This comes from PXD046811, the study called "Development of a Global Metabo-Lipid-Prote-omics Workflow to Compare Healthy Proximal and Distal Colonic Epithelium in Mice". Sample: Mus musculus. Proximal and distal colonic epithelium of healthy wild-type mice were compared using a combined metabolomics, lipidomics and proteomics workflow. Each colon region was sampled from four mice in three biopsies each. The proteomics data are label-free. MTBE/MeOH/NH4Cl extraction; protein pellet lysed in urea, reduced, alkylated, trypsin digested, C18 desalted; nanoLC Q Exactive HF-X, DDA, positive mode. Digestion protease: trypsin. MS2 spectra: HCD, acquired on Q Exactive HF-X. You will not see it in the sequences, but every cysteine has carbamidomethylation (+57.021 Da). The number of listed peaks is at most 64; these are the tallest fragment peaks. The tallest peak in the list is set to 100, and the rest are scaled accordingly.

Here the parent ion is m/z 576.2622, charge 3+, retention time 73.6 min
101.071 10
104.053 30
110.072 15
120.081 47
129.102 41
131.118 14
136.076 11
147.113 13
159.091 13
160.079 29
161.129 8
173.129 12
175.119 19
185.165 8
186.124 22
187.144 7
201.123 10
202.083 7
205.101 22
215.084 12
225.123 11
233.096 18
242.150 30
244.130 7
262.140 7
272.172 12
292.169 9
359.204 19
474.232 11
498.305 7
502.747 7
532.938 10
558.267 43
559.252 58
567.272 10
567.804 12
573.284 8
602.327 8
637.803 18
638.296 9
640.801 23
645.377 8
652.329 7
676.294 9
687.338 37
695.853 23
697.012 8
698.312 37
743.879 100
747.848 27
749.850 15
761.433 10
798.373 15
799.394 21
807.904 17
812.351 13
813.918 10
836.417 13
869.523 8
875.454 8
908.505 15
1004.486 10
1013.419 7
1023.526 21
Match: MTVDFEECLKDSPR
Probability correct: 99%
Modifications: only the fixed ones
Chemical formula: C72H115N19O26S2
Calculated mass: 1725.7702 Da
Precursor error: -3.1 ppm
Backbone bonds with an ion: 11 of 13
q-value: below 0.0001
Source protein: Arf-GAP with coiled-coil, ANK repeat and PH domain-containing protein 2 (Acap2, Q6ZQK5)
Protein positions: 3-16
Organism: Mus musculus
Observed mass: 1725.765 Da
Order not shown by the fragments: E7-L9
Marked peaks: 175.119: y1; 272.172: y2; 359.204: y3; 474.232: y4; 602.327: y5; 1004.486: y8; 502.747: y8++; 567.272: y9++; 640.801: y10++; 698.312: y11++; 747.848: y12++; 798.373: y13++; 233.096: b2; 558.267: y9-H2O++; 215.084: b2-H2O; 205.101: a2; 104.053: immonium M; 120.081: immonium F